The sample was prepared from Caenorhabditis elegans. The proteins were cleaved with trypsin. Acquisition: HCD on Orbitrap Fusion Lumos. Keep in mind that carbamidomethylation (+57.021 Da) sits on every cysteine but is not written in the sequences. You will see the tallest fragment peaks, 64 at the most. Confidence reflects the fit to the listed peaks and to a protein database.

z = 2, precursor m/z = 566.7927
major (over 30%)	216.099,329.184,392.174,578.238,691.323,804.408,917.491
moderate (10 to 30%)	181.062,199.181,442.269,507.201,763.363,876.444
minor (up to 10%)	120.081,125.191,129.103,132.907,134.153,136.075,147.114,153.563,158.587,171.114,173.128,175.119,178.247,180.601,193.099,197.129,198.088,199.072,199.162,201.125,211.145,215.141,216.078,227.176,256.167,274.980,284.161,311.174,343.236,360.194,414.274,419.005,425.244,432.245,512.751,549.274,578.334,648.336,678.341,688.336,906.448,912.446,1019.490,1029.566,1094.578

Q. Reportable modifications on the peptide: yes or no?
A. No modifications to list.

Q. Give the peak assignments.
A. y1 (175.119); b2-H2O (198.088); b2-NH3 (199.072); int. IL-CO (199.181); b2 (216.099); int. IL (227.176); b3-H2O (311.174); b3 (329.184); y3 (392.174); a4 (414.274); b4-NH3 (425.244); b4 (442.269); y4 (507.201); y5 (578.238); y6 (691.323); y7 (804.408); y8 (917.491)

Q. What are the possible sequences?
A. SQILLADGCR (prob. 0.99)

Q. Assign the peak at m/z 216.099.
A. That peak, m/z 216.099, is b2: the first 2 residues (SQ), charge 1+.